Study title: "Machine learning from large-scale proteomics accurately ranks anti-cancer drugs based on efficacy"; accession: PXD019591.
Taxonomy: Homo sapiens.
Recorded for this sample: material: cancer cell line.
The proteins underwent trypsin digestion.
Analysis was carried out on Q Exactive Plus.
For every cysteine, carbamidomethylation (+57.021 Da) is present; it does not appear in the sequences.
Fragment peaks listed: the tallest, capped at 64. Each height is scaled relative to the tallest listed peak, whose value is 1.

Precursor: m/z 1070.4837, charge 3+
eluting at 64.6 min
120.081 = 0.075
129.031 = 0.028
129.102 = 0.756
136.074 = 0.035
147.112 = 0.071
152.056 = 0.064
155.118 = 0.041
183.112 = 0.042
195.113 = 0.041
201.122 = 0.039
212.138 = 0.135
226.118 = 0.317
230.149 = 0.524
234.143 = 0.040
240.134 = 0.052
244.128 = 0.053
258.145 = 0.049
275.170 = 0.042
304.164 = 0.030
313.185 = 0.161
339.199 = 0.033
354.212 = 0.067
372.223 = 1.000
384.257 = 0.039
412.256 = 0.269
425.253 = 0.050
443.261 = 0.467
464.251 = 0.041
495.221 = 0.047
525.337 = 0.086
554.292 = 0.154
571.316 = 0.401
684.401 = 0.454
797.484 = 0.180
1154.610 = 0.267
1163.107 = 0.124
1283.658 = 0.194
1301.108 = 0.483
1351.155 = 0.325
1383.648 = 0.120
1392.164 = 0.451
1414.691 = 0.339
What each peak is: 120.081 -> imm F; 129.102 -> y(1)-H2O; 147.112 -> y(1); 212.138 -> b(2)-H2O; 226.118 -> internal PQ; 230.149 -> b(2); 244.128 -> internal DK; 258.145 -> y(2)-NH3; 275.170 -> y(2); 313.185 -> b(3)-H3PO4; 354.212 -> y(3)-H2O; 372.223 -> y(3); 412.256 -> b(4)-H3PO4; 443.261 -> y(4); 525.337 -> b(5)-H3PO4; 554.292 -> y(5)-NH3; 571.316 -> y(5); 684.401 -> y(6); 797.484 -> y(7); 1154.610 -> y(10); 1283.658 -> y(11); 1351.155 -> y(23)-H3PO4(2+); 1414.691 -> y(12)
Possible peptides:
* TKT(+79.97)VLS(+79.97)LFDEEEDKMEDQNIIQAPQK (prob. 85%)
* T(+79.97)KTVLS(+79.97)LFDEEEDKMEDQNIIQAPQK (prob. 15%)
These differ only in where the modification sits.
Precursor mass error: +0.1 ppm